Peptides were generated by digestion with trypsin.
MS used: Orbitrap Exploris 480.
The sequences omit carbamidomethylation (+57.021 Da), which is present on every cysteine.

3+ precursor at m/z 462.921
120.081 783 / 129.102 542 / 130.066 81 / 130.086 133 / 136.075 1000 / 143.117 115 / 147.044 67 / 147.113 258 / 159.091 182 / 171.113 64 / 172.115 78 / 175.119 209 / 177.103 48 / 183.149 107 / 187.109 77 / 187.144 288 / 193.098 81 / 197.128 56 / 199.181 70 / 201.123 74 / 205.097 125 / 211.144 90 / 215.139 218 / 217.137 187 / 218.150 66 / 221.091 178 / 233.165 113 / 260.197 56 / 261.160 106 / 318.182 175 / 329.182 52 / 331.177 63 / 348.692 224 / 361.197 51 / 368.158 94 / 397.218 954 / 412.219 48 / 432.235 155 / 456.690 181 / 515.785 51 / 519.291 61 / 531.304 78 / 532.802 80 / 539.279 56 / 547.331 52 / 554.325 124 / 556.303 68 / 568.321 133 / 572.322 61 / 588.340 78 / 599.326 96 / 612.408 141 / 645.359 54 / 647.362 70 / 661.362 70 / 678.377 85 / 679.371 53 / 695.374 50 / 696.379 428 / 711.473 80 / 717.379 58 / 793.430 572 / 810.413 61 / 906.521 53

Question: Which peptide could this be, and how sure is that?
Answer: YGFLLPPSHISR
Estimated confidence: near certain, 99%

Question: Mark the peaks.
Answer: 120.081 is immonium F; 136.075 is immonium Y; 175.119 is y1; 177.103 is int(GF-CO); 183.149 is int(LP-CO); 193.098 is a2; 201.123 is int(IS); 205.097 is int(GF); 211.144 is int(LP); 221.091 is b2; 233.165 is int(FL-CO); 261.160 is int(FL); 318.182 is int(GFL); 348.692 is y6++; 368.158 is b3; 397.218 is y7++; 599.326 is y5; 678.377 is y6-H2O; 696.379 is y6; 793.430 is y7; 906.521 is y8

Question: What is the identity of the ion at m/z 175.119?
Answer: m/z 175.119 is identified as y1, representing the last residue (R), charge 1+.

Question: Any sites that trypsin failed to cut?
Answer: There are none.

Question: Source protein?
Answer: Carboxypeptidase B2 (plasma) (cpb2, A0A8C4NRF0), residues 392 to 403.